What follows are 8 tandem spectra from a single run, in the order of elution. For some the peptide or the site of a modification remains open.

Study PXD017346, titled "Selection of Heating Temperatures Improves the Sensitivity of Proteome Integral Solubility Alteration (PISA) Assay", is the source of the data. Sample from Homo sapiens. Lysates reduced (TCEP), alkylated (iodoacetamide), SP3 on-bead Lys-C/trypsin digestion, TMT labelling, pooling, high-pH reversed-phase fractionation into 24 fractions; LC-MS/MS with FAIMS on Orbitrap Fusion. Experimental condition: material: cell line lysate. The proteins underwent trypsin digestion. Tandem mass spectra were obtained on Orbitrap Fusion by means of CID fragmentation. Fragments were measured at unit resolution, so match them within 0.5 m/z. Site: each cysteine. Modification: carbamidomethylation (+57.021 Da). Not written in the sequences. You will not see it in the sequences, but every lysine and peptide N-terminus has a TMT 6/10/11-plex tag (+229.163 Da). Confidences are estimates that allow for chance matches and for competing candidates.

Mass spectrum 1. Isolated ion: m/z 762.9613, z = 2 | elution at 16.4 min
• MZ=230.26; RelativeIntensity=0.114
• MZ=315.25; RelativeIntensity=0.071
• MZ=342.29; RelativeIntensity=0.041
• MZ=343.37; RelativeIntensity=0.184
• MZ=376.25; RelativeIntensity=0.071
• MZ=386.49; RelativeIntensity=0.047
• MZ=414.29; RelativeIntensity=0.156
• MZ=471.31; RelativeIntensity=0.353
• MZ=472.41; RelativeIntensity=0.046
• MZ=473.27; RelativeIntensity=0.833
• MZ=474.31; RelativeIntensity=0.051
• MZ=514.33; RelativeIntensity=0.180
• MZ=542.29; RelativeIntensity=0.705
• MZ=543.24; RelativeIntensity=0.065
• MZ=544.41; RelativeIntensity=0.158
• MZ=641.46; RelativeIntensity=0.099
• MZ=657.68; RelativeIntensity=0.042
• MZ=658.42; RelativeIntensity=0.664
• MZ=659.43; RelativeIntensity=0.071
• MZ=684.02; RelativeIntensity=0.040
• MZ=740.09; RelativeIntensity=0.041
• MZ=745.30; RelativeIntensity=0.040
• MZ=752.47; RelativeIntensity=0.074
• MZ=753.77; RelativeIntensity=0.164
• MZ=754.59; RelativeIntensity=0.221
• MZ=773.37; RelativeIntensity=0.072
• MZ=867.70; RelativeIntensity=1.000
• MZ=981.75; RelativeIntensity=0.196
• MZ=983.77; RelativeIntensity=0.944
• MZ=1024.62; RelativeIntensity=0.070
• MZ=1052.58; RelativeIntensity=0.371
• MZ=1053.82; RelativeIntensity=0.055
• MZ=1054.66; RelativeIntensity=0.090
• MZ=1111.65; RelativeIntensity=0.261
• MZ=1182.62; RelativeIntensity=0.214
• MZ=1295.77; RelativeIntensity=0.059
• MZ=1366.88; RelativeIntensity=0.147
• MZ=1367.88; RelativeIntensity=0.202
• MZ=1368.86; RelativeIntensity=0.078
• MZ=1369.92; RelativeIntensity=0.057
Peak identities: 315.25: a1 | 343.37: b1 | 376.25: y1 | 386.49: a2 | 414.29: b2 | 471.31: b3 | 472.41: b3 isotope | 473.27: y2 | 474.31: y2 isotope | 514.33: a4 | 542.29: b4 | 543.24: b4 isotope | 544.41: y3 | 641.46: y4-NH3 | 658.42: y4 | 659.43: y4 isotope | 752.47: b6 | 753.77: precursor-H2O^2 | 773.37: y5 | 867.70: b7 | 981.75: b8 | 983.77: y7 | 1024.62: a9 | 1052.58: b9 | 1054.66: y8 | 1111.65: y9 | 1182.62: y10
Candidates: {"LAGAPLDNAPK": 0.99}

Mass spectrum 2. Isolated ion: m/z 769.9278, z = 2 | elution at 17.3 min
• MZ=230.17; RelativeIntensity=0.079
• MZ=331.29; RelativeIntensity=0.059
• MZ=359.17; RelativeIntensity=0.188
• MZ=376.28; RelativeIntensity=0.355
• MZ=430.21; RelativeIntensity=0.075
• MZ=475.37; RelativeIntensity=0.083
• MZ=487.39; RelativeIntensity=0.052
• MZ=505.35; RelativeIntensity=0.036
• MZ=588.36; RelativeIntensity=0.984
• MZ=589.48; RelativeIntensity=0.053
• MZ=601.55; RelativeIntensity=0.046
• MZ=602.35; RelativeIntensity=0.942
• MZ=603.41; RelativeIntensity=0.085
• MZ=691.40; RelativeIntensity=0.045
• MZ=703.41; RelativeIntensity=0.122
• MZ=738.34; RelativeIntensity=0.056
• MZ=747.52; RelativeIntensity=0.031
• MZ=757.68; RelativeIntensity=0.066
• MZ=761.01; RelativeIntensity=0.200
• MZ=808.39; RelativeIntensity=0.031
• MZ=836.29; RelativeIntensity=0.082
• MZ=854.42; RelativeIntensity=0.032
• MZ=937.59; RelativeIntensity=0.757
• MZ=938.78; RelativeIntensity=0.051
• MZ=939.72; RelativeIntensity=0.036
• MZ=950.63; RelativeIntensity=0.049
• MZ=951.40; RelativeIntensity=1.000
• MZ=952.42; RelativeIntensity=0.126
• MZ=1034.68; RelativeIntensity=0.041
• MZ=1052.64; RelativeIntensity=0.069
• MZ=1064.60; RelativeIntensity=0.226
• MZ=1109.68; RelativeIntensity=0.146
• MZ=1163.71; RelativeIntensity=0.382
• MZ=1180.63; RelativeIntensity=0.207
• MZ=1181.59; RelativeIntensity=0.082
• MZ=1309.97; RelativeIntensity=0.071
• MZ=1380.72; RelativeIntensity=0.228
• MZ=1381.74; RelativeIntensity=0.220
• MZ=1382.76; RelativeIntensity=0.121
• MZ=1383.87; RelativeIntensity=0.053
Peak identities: 331.29: a1 | 359.17: b1 | 376.28: y1 | 430.21: b2 | 475.37: y2 | 487.39: b3 | 588.36: y3 | 589.48: y3 isotope | 602.35: b4 | 603.41: b4 isotope | 703.41: y4 | 761.01: precursor-H2O^2 | 808.39: a6 | 836.29: b6 | 937.59: y6 | 938.78: y6 isotope | 951.40: b7 | 952.42: b7 isotope | 1034.68: y7-H2O | 1052.64: y7 | 1064.60: b8 | 1109.68: y8 | 1163.71: b9 | 1180.63: y9 | 1181.59: y9 isotope
Candidates: {"EAGDYADLVK": 0.99}

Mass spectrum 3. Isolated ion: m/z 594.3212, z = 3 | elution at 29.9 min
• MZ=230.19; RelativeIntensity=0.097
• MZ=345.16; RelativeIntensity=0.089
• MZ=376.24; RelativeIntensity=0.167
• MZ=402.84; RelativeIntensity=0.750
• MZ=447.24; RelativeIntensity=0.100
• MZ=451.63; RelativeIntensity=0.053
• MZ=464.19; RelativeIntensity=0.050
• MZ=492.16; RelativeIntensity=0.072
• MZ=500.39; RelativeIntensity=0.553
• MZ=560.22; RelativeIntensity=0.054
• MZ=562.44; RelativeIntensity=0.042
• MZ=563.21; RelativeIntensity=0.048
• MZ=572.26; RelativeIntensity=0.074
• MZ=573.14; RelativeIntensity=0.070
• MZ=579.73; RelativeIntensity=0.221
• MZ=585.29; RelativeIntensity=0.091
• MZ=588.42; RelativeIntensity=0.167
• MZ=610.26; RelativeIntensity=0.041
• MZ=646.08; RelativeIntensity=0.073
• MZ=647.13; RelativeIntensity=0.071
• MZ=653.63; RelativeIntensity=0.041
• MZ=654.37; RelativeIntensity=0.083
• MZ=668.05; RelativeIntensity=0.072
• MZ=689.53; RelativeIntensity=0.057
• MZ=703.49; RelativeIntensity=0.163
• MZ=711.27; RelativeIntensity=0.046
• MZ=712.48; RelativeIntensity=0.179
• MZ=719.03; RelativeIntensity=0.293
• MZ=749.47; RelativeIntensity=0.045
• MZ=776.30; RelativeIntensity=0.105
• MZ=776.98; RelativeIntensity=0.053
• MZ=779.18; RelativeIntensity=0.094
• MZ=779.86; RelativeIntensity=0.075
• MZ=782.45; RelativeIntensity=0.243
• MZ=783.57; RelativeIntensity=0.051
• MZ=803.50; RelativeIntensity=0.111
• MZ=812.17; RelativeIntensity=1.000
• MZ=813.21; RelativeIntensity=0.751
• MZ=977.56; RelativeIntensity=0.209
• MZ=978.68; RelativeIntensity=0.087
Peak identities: 345.16: b1 | 376.24: y1 | 447.24: y2 | 464.19: a2 | 492.16: b2 | 500.39: b7^2 | 560.22: y8^2 | 563.21: a3 | 588.42: precursor-H2O^3 | 610.26: y3 | 668.05: b10^2 | 703.49: b11^2 | 711.27: y4 | 719.03: y11^2 | 749.47: b5 | 782.45: y5 | 783.57: y5 isotope
Candidates: {"DFVASIDATYAK + a sodium ion in place of a proton (+21.982 Da) (site open)": 0.90}

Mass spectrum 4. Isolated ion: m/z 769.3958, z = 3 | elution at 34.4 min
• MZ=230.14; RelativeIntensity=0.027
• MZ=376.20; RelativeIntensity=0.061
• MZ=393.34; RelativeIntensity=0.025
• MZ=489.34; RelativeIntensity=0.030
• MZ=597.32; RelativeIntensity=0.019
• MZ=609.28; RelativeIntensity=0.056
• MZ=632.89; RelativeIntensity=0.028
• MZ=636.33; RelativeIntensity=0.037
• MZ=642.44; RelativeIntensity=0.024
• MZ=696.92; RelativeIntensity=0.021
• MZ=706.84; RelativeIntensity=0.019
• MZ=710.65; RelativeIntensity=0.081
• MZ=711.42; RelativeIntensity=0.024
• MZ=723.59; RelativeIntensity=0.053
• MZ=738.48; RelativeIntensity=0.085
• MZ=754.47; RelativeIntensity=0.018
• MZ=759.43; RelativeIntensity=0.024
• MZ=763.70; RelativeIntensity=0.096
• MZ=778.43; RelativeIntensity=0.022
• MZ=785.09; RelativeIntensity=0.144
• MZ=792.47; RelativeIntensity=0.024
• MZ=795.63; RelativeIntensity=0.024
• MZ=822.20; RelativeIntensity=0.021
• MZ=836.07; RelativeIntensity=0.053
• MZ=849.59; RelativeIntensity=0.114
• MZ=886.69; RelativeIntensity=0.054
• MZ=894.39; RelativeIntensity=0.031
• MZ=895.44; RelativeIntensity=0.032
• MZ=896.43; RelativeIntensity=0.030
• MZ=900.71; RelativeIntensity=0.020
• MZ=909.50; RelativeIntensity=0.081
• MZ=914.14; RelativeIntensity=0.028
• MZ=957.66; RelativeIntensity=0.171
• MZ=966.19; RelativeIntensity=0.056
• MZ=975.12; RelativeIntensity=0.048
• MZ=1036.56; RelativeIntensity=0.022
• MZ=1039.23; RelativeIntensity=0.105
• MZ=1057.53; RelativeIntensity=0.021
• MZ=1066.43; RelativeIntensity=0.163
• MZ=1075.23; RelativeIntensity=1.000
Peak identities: no assignments
Candidates: none found

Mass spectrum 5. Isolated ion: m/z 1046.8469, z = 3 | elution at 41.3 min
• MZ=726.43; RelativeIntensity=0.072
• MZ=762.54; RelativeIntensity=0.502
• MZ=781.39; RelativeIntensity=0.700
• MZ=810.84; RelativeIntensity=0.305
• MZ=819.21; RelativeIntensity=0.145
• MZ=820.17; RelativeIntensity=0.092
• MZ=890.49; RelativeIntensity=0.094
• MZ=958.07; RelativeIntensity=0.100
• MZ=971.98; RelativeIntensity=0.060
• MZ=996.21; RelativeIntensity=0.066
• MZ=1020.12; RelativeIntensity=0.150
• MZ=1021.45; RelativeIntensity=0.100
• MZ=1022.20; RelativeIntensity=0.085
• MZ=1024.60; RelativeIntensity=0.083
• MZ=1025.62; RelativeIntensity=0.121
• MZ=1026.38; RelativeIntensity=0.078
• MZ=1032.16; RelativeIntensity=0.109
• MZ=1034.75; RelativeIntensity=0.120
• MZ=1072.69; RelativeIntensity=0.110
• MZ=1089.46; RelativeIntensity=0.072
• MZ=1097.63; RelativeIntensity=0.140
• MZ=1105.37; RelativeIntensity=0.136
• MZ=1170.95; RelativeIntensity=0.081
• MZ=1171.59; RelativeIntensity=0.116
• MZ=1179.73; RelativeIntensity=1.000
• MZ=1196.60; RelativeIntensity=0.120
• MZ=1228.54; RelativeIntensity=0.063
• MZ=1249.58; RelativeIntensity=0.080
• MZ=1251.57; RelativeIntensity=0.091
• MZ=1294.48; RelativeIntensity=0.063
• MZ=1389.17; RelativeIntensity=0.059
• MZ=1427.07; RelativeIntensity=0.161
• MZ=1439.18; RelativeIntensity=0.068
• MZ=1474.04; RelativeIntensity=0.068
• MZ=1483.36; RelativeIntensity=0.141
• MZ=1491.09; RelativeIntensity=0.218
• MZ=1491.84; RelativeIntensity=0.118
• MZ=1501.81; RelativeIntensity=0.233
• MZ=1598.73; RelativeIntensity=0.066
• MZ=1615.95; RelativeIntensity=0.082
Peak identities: 762.54: b14^2 | 781.39: y7 | 890.49: b16^2 | 971.98: b17^2 | 1021.45: b18^2 | 1072.69: b9 | 1097.63: y10 | 1171.59: b10 | 1179.73: b21^2 | 1196.60: y11 | 1228.54: b11 | 1249.58: y23^2 | 1251.57: b23^2 | 1427.07: y27^2 | 1439.18: b26^2 | 1598.73: y14-NH3 | 1615.95: y14
Candidates: {"GPSGLGFNIVGGTDQQYVSNDSGIYVSR + a sodium ion in place of a proton (+21.982 Da) (site open)": 0.40}

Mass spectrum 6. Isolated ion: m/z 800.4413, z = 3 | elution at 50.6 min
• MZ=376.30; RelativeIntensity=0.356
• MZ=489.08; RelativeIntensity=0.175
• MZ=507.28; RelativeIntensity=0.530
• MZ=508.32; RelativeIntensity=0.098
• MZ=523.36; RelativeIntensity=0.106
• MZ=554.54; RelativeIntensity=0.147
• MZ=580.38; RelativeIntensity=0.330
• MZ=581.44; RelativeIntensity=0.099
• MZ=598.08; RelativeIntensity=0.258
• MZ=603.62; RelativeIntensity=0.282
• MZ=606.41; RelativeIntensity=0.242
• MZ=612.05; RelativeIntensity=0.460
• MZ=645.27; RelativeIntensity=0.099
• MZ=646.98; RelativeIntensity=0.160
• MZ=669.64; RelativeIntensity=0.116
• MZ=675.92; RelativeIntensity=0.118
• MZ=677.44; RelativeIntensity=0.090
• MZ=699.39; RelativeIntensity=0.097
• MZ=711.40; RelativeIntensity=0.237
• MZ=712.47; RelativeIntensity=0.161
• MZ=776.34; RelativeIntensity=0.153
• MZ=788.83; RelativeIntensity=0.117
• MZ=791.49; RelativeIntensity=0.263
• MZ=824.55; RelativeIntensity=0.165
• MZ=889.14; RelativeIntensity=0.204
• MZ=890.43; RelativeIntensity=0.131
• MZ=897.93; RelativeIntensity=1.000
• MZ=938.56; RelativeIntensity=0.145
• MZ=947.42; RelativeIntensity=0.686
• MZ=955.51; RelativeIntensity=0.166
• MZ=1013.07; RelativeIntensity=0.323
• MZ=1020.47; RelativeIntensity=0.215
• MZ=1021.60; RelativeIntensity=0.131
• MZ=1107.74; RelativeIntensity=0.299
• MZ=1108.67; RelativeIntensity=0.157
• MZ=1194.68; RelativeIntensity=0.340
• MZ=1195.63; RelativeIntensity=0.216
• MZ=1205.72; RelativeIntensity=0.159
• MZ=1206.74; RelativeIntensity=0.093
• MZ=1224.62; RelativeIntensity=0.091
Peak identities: 376.30: y1 | 507.28: y2 | 508.32: y2 isotope | 598.08: b9^2 | 603.62: y9^2 | 606.41: y3 | 646.98: y10^2 | 677.44: y4 | 776.34: b5-H2O | 791.49: y5 | 890.43: y6 | 897.93: b15^2 | 947.42: b16^2 | 1107.74: b8 | 1108.67: y8 | 1194.68: b9 | 1195.63: b9 isotope | 1205.72: y9 | 1206.74: y9 isotope
Candidates: {"VSQYSSLLSPMSVNAVMK": 0.99}

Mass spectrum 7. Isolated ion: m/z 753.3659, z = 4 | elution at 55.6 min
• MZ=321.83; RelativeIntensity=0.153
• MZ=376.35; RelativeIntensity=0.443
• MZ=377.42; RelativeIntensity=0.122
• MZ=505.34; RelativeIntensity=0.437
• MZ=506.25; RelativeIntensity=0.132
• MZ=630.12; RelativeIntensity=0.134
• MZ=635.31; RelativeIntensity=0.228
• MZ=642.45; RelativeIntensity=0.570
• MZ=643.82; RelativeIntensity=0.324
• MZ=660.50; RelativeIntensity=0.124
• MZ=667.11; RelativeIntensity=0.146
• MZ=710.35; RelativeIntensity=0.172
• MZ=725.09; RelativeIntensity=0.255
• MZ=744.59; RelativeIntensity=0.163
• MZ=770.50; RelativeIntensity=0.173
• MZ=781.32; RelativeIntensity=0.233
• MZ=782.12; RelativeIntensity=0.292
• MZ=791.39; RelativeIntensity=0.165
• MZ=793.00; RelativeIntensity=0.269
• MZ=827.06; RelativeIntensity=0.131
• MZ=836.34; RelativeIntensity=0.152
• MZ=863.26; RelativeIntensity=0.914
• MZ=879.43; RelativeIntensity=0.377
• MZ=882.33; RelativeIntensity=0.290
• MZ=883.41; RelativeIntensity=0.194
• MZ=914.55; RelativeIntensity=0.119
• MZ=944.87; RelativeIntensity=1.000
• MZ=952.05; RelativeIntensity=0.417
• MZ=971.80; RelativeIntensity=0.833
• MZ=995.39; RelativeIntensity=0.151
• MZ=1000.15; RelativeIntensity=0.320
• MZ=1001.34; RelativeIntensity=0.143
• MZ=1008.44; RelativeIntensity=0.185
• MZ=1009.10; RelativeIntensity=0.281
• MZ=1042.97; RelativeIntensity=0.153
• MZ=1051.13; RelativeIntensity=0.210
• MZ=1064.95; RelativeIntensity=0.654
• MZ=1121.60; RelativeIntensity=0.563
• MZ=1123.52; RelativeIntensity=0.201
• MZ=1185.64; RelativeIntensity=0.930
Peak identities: 321.83: y3^2 | 376.35: y1 | 377.42: y1 isotope | 505.34: y2 | 630.12: y12^3 | 635.31: b3 | 642.45: y3 | 725.09: y9^2 | 770.50: y4 | 781.32: y10^2 | 782.12: b10^2 | 793.00: y16^3 | 863.26: y11^2 | 882.33: b5 | 914.55: b12^2 | 944.87: y12^2 | 971.80: b13^2 | 995.39: b6 | 1008.44: y13^2 | 1064.95: y14^2 or b14^2 | 1123.52: b7
Candidates: {"EFESCIQYYLENNWLQHEK and a sodium ion in place of a proton (+21.982 Da), position not fixed by the fragments": 0.90}

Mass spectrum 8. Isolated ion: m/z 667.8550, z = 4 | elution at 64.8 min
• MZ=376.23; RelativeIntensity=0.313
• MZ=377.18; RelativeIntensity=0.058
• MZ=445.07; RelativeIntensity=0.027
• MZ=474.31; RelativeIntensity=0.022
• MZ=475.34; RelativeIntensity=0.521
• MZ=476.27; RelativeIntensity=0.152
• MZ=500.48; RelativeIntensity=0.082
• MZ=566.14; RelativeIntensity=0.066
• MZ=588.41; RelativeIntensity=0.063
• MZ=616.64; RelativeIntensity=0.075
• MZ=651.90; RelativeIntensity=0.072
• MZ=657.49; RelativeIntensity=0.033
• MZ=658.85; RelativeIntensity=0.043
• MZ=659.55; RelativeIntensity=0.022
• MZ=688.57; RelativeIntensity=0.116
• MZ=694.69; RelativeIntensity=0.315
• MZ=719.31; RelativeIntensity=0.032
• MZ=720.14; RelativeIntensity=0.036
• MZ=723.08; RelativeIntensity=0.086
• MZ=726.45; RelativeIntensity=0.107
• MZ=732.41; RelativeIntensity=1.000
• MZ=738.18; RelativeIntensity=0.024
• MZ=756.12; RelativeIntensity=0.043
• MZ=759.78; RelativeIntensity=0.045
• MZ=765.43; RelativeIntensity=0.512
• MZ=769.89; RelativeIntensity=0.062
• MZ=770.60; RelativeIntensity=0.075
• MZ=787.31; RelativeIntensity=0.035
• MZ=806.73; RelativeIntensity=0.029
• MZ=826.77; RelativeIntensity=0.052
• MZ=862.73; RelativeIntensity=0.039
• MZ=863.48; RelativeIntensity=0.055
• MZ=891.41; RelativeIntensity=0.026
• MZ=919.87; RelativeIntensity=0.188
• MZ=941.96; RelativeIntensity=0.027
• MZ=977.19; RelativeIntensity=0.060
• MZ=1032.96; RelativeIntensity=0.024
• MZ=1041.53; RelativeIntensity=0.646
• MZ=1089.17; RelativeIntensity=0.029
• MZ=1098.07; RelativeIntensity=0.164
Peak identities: 376.23: y1 | 377.18: y1 isotope | 475.34: y2 | 476.27: y2 isotope | 588.41: y3 | 688.57: b4 | 719.31: y10^2 | 769.89: y11^2 | 787.31: b5 | 919.87: b14^2 | 977.19: b15^2
Candidates: {"DDLDVTELTNEDLLDQLVK and a sodium ion in place of a proton (+21.982 Da), position not fixed by the fragments": 0.90}